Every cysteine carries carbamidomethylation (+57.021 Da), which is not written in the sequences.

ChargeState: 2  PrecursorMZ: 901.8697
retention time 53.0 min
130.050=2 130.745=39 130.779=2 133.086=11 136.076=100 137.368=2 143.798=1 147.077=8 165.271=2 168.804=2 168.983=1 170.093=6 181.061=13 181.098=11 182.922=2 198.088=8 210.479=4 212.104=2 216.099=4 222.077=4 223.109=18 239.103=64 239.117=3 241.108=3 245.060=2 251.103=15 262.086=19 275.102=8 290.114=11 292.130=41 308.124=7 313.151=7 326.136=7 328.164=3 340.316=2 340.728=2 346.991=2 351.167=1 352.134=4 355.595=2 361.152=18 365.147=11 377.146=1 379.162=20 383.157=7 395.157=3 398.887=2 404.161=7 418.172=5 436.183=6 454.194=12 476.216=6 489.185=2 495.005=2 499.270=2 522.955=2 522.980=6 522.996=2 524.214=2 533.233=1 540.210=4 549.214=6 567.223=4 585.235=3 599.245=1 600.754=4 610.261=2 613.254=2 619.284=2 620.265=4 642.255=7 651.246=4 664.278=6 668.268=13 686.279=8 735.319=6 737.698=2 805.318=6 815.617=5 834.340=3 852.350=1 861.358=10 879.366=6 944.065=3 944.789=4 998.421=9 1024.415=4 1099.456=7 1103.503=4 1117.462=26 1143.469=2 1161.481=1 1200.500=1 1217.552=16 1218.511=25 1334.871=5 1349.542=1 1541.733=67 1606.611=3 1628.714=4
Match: YQSYGSPSQYGMAGSYG
Reliability: secure, 99%
PTMs: none; Elemental formula: C79H107N19O28S; Monoisotopic mass: 1801.7254 Da; Precursor error: -0.3 ppm; Explained intensity: 58%; Protein: Leukocyte receptor cluster member 8 (LENG8, Q96PV6); Residues: 108-124; Protein's organism: Homo sapiens; Neutral mass: 1801.725 Da
Peak assignments: {"immonium Y": 136.076, "y2": 239.103, "b2": 292.130, "y11": 1117.462, "b11": 1218.511, "b3": 379.162, "b3-H2O": 361.152, "int SY-CO": 223.109, "int SY": 251.103, "b6-H2O": 668.268, "y5": 454.194, "y4-H2O": 365.147, "b9": 998.421, "int QS-H2O": 198.088, "b2-NH3": 275.102, "b6": 686.279, "y3": 326.136, "y7": 642.255, "int PSQ": 313.151, "y3-H2O": 308.124, "y11-H2O": 1099.456, "y4": 383.157, "y5-H2O": 436.183, "int PSQYGM": 664.278, "y8": 805.318, "int PSQY": 476.216, "int QS": 216.099, "y6-H2O": 567.223, "int YGM": 352.134, "int SYGS": 395.157, "y6": 585.235, "b10-H2O": 1143.469, "b4-H2O": 524.214, "b12": 1349.542, "b8-H2O": 852.350, "b11-H2O": 1200.500, "b5": 599.245, "int PSQYG": 533.233, "b10": 1161.481, "a3": 351.167}

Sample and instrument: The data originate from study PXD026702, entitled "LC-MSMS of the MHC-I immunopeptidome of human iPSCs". The biological material was derived from Homo sapiens. Sample conditions: strain: Fibro-iPSC; material: cells; treatment: untreated; extract: MHC class I immunoprecipitation (W6/32). Prep note: protease digestion skipped. The mass spectrometer used for acquisition was Q Exactive HF.